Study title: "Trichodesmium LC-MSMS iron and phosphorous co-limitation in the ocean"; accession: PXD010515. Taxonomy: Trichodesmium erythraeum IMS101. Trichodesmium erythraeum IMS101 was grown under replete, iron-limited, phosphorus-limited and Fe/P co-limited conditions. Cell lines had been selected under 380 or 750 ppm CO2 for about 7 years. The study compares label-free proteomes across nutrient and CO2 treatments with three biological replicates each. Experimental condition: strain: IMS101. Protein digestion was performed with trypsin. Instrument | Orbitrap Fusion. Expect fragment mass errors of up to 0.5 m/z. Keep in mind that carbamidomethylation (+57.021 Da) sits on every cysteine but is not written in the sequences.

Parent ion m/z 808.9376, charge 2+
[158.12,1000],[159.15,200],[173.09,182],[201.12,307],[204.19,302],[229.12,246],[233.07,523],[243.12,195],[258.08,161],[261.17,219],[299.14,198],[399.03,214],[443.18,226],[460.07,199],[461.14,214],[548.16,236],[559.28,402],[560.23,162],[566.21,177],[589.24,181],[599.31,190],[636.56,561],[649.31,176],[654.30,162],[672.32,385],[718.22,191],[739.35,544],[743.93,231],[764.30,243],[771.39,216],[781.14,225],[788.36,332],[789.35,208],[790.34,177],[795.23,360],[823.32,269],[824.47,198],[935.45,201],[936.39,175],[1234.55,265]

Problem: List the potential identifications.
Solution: SLM(ox)LQEQVINQIGK
Confidence: very strong, 99%
Close rivals: none close

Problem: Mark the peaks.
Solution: 204.19 [y2] | 559.28 [y5] | 672.32 [y6] | 771.39 [y7] | 201.12 [b2] | 461.14 [b4] | 589.24 [b5] | 718.22 [b6] | 299.14 [y3-H2O] | 654.30 [y6-H2O] | 443.18 [b4-H2O] | 173.09 [a2] | 560.23 [y5 M+1]